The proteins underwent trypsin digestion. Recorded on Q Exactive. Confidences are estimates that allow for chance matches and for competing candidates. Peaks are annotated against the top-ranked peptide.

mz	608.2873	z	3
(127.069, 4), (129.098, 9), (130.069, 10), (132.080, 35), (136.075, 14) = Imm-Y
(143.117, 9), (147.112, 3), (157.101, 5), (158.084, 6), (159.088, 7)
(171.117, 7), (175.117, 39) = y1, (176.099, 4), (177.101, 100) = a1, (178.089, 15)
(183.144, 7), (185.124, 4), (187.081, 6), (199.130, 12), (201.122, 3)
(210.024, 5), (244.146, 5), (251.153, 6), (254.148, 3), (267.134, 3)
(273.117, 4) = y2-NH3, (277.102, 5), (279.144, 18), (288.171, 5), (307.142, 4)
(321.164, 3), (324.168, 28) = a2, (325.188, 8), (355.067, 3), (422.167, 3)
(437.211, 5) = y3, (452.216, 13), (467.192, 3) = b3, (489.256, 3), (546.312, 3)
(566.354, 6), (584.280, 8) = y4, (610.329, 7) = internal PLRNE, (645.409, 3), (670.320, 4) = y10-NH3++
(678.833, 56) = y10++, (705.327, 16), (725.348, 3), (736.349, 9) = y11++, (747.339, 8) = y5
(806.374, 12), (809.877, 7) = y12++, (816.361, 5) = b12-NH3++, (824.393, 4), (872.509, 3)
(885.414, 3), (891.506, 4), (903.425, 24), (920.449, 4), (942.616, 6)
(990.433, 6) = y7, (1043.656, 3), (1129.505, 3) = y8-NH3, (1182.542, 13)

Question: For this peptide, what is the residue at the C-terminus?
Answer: Residue: arginine (R).

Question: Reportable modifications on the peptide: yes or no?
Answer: Yes, namely carbamidomethylation on the N-terminus.

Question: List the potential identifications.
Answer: [+57.0215]-FFDPLRNEYFFDR (confidence 90%)